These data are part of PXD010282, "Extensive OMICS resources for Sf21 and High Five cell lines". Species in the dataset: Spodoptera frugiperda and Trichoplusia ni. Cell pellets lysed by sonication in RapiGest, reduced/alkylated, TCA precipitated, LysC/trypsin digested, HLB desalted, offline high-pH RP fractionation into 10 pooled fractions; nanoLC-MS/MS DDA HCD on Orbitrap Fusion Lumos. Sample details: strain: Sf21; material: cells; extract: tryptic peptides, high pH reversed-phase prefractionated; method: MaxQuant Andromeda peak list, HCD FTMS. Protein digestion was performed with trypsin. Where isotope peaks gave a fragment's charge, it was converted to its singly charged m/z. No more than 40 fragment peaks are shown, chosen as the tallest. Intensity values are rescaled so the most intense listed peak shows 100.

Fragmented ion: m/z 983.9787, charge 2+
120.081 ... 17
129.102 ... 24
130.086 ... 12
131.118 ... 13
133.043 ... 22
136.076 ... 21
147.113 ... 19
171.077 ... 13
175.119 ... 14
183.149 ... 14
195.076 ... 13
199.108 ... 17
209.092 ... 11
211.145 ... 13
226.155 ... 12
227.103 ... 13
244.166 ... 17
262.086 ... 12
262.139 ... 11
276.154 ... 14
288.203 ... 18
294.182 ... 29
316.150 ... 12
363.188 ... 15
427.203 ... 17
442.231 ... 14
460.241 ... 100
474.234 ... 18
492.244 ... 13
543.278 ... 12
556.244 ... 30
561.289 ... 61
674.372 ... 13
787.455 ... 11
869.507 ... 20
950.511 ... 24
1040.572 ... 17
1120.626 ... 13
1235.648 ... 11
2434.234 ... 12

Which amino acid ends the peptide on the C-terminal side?
It is lysine (K).

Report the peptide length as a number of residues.
17 residues long.

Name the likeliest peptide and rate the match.
EPLC(cam)TMDGIYLITPSEK
P(correct): 0.99

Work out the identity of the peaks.
y(1)-H2O at 129.102 | y(1)-NH3 at 130.086 | Imm-C(cam) at 133.043 | Imm-Y at 136.076 | y(1) at 147.113 | PL-CO internal at 183.149 | a(2) at 199.108 | b(2)-H2O at 209.092 | PL internal at 211.145 | b(2) at 227.103 | C(cam)T internal at 262.086 | y(2) at 276.154 | y(3) at 363.188 | y(4)-H2O at 442.231 | y(4) at 460.241 | y(5)-H2O at 543.278 | y(5) at 561.289 | y(6) at 674.372 | y(7) at 787.455 | y(8) at 950.511 | y(10) at 1120.626 | y(11) at 1235.648

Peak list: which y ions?
y1, y2, y3, y4, y5, y6, y7, y8, y10 and y11.

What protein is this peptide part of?
Protein ROP isoform X1 (LOC118262527, A0A2H1WPV4, Spodoptera frugiperda), residues 66 to 82; the same sequence is also encoded elsewhere (other genes: 1).

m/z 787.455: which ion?
The m/z 787.455 peak is y(7), meaning the last 7 residues (LITPSEK), charge 1+.